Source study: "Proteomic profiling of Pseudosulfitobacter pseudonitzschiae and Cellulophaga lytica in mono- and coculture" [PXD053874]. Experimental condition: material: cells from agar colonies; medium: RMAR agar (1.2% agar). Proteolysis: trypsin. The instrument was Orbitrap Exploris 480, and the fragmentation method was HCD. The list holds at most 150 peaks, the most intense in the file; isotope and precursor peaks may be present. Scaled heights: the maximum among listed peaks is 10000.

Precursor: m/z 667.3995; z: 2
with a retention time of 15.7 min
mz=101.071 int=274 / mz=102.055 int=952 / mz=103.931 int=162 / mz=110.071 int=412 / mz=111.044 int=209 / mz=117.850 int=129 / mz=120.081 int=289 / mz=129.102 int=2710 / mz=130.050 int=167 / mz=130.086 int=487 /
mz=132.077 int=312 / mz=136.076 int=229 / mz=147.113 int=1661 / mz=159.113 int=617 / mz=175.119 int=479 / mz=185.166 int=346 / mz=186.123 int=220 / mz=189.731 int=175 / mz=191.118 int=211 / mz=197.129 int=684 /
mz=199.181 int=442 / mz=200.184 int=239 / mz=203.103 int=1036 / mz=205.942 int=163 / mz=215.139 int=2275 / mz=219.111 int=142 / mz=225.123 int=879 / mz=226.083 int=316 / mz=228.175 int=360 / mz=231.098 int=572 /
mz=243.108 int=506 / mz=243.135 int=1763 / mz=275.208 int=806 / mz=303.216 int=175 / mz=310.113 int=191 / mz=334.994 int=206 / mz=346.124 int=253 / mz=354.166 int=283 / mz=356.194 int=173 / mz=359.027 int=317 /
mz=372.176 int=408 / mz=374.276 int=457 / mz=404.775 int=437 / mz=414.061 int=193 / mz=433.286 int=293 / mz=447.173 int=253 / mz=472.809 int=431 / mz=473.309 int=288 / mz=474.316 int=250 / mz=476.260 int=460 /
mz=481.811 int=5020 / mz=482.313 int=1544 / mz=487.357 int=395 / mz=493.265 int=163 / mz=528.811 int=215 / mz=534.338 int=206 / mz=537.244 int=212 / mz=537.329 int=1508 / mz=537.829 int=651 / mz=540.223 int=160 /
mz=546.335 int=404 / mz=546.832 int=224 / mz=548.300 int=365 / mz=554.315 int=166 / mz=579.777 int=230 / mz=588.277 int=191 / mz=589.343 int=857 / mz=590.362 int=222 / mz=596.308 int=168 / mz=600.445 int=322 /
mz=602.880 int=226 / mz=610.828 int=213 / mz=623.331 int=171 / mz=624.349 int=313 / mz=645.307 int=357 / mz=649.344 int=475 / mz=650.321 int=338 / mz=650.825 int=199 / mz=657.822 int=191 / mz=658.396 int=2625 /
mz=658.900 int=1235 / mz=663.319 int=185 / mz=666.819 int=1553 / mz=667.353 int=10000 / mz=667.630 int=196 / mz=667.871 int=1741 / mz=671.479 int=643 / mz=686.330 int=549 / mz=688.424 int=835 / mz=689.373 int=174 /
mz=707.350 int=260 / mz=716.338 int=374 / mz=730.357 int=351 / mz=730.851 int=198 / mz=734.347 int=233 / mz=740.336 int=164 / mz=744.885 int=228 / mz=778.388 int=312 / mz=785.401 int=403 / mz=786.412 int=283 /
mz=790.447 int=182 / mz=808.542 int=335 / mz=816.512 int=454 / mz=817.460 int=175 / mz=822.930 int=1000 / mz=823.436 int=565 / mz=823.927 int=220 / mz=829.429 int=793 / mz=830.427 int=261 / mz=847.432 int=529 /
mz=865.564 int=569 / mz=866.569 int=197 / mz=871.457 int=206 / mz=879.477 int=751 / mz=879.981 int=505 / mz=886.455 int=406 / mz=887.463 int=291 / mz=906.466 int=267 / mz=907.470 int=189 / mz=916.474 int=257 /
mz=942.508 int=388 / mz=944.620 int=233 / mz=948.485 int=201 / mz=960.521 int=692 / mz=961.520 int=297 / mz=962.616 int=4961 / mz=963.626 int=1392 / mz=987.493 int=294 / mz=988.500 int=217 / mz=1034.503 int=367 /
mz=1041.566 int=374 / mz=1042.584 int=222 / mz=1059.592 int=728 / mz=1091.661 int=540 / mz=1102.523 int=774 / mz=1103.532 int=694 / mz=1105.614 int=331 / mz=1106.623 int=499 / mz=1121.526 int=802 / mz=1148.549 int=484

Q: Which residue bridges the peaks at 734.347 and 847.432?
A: Between the peaks lies a gap of 113.085, matching leucine or isoleucine (L/I), for which the residue mass is 113.084.

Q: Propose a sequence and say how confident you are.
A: ELEPGHALIVKK
Confidence: 0.99

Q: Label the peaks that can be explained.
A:
- 147.113: y1
- 275.208: y2
- 374.276: y3
- 487.357: y4
- 600.445: y5
- 671.479: y6
- 808.542: y7
- 404.775: y7++
- 865.564: y8
- 433.286: y8++
- 962.616: y9
- 481.811: y9++
- 1091.661: y10
- 546.335: y10++
- 602.880: y11++
- 243.135: b2
- 372.176: b3
- 663.319: b6
- 734.347: b7
- 847.432: b8
- 960.521: b9
- 1059.592: b10
- 129.102: y1-H2O
- 130.086: y1-NH3
- 537.329: y10-H2O++
- 225.123: b2-H2O
- 354.166: b3-H2O
- 645.307: b6-H2O
- 716.338: b7-H2O
- 829.429: b8-H2O
- 942.508: b9-H2O
- 1041.566: b10-H2O
- 102.055: a1
- 215.139: a2
- 658.396: parent-H2O++
- 476.260: internal PGHAL
- 589.343: internal PGHALI
- 110.071: immonium H
- 482.313: y9++ iso1
- 537.829: y10-H2O++ iso1
- 546.832: y10++ iso1
- 658.900: parent-H2O++ iso1
- 830.427: b8-H2O iso1
- 866.569: y8 iso1
- 961.520: b9 iso1
- 963.626: y9 iso1